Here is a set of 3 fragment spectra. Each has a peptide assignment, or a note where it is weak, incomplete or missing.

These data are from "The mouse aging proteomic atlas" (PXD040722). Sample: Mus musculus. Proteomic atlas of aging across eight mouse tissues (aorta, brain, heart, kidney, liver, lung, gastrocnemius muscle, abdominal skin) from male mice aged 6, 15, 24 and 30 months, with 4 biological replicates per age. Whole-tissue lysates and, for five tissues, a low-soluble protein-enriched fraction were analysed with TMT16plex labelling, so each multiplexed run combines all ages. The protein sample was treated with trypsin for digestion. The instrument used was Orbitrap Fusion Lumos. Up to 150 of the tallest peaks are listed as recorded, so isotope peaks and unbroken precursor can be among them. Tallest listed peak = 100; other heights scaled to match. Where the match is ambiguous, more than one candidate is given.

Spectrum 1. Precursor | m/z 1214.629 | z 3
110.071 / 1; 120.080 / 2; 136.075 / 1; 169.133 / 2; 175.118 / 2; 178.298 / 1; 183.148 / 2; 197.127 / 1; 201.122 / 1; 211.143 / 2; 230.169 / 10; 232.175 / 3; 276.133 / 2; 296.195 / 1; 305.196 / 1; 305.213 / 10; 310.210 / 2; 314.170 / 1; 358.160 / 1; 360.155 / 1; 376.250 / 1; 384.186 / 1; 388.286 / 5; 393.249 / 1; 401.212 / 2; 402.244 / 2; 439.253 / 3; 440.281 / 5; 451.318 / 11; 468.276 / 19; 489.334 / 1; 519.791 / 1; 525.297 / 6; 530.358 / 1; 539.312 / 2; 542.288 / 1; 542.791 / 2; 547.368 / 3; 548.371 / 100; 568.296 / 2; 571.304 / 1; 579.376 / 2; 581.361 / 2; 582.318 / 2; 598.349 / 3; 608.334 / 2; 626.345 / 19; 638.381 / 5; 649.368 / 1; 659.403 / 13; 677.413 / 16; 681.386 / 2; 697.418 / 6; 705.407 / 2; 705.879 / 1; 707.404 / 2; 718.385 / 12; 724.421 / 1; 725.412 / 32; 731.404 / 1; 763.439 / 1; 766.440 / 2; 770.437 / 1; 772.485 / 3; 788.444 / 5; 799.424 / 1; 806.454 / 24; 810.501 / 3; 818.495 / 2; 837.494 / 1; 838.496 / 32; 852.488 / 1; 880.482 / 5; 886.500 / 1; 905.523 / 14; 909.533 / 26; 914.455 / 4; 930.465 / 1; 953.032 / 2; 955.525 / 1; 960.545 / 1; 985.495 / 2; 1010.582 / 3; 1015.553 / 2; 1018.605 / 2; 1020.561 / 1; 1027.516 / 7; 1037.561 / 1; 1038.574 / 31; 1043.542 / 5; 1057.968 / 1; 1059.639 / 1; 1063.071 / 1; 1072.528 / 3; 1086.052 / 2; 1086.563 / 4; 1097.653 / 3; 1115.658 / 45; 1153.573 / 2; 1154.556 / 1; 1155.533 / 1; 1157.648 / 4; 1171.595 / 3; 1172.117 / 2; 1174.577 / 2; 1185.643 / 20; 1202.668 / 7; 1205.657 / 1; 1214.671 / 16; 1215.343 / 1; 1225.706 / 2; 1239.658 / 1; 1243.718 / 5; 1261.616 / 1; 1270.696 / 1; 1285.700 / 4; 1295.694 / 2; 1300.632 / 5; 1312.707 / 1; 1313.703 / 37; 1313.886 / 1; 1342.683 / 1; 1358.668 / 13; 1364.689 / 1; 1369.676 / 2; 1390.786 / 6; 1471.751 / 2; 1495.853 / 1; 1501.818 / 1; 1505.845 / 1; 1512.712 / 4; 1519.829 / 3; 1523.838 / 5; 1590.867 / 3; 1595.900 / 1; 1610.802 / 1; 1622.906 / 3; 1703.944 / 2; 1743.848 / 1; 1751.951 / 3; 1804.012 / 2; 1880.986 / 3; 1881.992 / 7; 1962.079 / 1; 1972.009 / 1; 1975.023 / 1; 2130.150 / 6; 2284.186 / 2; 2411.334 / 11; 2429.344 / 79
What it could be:
- [TMTpro]-YLW[Dioxidation]DASVEPDPEK[TMTpro]IPSFPPDLGFPER (prob. 40%)
Measured neutral mass: 3640.865 Da
Fragment annotation:
120.080	Imm-F
136.075	Imm-Y
175.118	y1+
305.213	tag ion
384.186	y3-NH3+
401.212	y3+
440.281	a1+
468.276	b1+
581.361	b2+
718.385	y6+
799.424	b3+
914.455	b4+
930.465	y8+
985.495	b5+
1027.516	y9+
1072.528	b6+
1086.052	b13++
1086.563	b13++ 13C
1153.573	b7-H2O+
1171.595	b7+
1174.577	y10+
1261.616	y11+
1300.632	b8+
1358.668	y12+
1471.751	y13+
1512.712	b10+
2130.150	y16+
2284.186	b14+

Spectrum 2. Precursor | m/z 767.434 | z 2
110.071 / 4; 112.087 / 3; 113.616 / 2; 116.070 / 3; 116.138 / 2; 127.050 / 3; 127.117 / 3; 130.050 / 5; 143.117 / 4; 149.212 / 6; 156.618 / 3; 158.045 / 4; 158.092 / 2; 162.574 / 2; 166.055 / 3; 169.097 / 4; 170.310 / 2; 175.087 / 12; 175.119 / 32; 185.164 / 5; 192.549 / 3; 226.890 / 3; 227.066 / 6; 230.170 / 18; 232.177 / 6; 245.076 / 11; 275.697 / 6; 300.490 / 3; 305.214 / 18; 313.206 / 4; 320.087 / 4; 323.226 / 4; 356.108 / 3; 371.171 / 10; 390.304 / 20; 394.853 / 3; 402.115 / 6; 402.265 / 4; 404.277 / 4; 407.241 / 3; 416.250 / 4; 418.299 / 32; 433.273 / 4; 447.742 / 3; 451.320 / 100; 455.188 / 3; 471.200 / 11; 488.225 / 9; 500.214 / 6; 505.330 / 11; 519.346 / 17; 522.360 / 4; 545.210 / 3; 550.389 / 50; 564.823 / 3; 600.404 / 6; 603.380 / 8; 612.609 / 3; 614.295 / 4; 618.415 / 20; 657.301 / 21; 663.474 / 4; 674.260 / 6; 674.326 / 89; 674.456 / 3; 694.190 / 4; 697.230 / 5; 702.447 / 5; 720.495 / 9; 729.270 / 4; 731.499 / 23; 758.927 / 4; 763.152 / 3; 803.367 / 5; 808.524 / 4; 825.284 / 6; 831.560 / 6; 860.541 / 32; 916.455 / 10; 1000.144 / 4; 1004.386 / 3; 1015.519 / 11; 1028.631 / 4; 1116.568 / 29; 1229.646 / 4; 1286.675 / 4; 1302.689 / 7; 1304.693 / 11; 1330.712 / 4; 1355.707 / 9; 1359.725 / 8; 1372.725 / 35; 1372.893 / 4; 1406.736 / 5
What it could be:
- [TMTpro]-LTVIEPAW[Oxidation]ER (prob. 70%)
Measured neutral mass: 1532.853 Da
Fragment annotation:
112.087	Imm-R-NH3
158.092	y1-NH3+
169.097	internal PA
175.119	y1+
305.214	tag ion
371.171	internal PAW[Oxidation]
390.304	a1+
418.299	b1+
488.225	y3-H2O+
500.214	internal EPAW[Oxidation]
519.346	b2+
600.404	b3-H2O+
618.415	b3+
657.301	y5-NH3+
674.326	y5+
731.499	b4+
758.927	parent-NH3++
803.367	y6+
860.541	b5+
916.455	y7+
1015.519	y8+
1028.631	b7+
1116.568	y9+

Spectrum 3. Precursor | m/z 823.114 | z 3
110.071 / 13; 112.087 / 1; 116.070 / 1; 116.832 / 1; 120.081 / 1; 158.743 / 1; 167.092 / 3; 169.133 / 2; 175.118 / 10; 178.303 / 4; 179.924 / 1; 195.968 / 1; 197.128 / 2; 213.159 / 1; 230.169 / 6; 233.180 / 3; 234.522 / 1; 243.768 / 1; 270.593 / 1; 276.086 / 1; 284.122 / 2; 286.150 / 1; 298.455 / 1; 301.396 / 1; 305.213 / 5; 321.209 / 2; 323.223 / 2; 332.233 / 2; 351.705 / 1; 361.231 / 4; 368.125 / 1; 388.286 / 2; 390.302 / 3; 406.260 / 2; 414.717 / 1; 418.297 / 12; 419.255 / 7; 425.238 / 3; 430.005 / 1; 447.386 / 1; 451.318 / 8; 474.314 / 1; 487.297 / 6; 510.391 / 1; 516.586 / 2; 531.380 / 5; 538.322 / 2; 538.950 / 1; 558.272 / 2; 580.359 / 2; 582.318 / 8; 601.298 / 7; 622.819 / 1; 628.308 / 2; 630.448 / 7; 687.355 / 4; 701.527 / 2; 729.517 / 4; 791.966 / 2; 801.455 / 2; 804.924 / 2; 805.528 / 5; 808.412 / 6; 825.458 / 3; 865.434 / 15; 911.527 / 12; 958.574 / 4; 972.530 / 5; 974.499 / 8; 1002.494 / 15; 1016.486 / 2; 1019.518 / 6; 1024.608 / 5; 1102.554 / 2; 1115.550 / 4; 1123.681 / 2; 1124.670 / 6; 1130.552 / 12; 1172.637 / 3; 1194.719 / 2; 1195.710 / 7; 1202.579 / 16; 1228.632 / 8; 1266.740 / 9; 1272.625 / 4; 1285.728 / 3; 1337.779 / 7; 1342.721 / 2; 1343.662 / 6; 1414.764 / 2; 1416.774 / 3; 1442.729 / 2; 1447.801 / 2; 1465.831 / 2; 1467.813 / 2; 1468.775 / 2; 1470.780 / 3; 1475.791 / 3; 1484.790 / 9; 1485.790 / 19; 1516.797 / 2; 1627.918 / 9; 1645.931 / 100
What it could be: no confident match
Measured neutral mass: 2466.320 Da